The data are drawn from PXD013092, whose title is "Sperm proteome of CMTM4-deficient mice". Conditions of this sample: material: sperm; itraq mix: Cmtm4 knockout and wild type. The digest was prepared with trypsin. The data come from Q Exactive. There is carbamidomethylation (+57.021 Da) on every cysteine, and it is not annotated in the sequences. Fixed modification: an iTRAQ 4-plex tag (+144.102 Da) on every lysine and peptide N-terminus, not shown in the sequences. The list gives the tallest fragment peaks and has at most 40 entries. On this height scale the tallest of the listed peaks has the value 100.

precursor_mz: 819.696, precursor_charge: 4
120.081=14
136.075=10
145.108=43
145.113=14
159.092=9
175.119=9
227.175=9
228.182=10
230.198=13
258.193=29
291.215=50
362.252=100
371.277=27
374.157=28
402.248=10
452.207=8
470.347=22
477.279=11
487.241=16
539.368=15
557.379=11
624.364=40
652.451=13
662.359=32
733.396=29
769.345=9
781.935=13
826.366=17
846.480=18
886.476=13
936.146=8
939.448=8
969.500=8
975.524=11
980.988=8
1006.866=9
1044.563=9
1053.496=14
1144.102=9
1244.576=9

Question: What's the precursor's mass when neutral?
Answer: The value is 3274.755 Da, the product of (m/z − 1.00728) and 4.

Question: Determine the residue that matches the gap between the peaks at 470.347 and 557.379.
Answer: Here the gap is 87.032, a match for serine (S) with its residue mass of 87.032.

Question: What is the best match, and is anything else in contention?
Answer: ILVSLLQASRDEEDTVDKELAGQDAK, probability 99%

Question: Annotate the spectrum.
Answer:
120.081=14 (?)
136.075=10 (?)
145.108=43 (intact tag)
145.113=14 (?)
159.092=9 (?)
175.119=9 (?)
227.175=9 (int. LL)
228.182=10 (?)
230.198=13 (a1+)
258.193=29 (b1+)
291.215=50 (y1+)
362.252=100 (y2+)
371.277=27 (b2+)
374.157=28 (?)
402.248=10 (int. KE)
452.207=8 (?)
470.347=22 (b3+)
477.279=11 (y3+)
487.241=16 (?)
539.368=15 (b4-H2O+)
557.379=11 (b4+)
624.364=40 (y9++)
652.451=13 (b5-H2O+)
662.359=32 (y5+)
733.396=29 (y6+)
769.345=9 (?)
781.935=13 (y12++)
826.366=17 (?)
846.480=18 (y7+)
886.476=13 (?)
936.146=8 (y23+++)
939.448=8 (?)
969.500=8 (?)
975.524=11 (y8+)
980.988=8 (?)
1006.866=9 (y25+++)
1044.563=9 (?)
1053.496=14 (?)
1144.102=9 (?)
1244.576=9 (?)

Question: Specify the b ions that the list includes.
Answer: b1, b2, b3 and b4.